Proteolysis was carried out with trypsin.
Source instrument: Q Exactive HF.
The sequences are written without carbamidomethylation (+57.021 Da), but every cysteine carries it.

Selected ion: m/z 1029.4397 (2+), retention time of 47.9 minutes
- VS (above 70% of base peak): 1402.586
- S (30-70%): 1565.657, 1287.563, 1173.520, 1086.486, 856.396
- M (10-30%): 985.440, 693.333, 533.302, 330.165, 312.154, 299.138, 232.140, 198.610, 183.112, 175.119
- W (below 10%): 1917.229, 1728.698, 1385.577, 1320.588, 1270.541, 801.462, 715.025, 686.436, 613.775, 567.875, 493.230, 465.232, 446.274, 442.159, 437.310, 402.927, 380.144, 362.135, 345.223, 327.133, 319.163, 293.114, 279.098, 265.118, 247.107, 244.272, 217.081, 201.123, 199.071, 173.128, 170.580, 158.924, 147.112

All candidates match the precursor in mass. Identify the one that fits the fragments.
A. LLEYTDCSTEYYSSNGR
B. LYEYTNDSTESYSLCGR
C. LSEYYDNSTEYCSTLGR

(C)
b and y ions with a match: 2 for A, 2 for B and 17 for C.

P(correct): 0.99
Marked peaks: 173.13 (a(2)), 175.12 (y(1)), 183.11 (b(2)-18), 199.07 (SE-18 internal), 201.12 (b(2)), 217.08 (SE internal), 232.14 (y(2)), 265.12 (EY-28 internal), 279.10 (YD internal), 293.11 (EY internal), 299.14 (YY-28 internal), 312.15 (b(3)-18), 327.13 (YY internal), 330.17 (b(3)), 345.22 (y(3)), 362.14 (SEY-18 internal), 380.14 (SEY internal), 442.16 (YYD internal), 446.27 (y(4)), 465.23 (a(4)), 493.23 (b(4)), 533.30 (y(5)), 693.33 (y(6)), 856.40 (y(7)), 985.44 (y(8)), 1086.49 (y(9)), 1173.52 (y(10)), 1270.54 (y(11)-17), 1287.56 (y(11)), 1402.59 (y(12)), 1565.66 (y(13)), 1728.70 (y(14))